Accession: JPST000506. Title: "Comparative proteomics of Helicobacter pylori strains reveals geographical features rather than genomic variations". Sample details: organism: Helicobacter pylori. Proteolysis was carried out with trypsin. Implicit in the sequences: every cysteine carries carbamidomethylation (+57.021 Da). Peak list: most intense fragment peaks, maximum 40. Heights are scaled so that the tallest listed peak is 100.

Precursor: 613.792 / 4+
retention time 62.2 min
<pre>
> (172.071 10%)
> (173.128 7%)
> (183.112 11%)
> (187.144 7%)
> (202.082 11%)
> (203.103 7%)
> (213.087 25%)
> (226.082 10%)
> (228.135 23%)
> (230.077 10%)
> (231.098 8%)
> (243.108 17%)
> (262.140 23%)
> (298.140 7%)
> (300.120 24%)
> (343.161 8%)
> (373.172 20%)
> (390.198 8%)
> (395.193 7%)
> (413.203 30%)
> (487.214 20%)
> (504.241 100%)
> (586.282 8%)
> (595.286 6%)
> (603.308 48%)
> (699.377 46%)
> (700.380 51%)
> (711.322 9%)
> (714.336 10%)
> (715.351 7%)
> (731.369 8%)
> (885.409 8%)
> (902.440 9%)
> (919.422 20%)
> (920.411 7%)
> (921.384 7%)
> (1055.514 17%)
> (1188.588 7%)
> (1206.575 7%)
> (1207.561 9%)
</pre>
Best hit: ETLNSLEQHTAYYGNQVNQDK (fairly confident)
Chemical formula: C104H158N30O39 | Monoisotopic mass: 2451.1302 Da | Explained intensity: 56% | Residues whose order the peaks leave open: E1-T2, L3-Y13, G14-N15, D20-K21
Fragment assignments: 262.140 is y(2); 390.198 is y(3); 504.241 is y(4); 603.308 is y(5); 731.369 is y(6); 902.440 is y(8); 231.098 is b(2); 373.172 is y(3)-NH3; 487.214 is y(4)-NH3; 586.282 is y(5)-NH3; 714.336 is y(6)-NH3; 885.409 is y(8)-NH3; 213.087 is b(2)-H2O; 1206.575 is b(11)-H2O; 1207.561 is b(11)-NH3; 203.103 is a(2); 172.071 is internal-GN; 202.082 is internal-NS; 228.135 is internal-LN; 243.108 is internal-NQ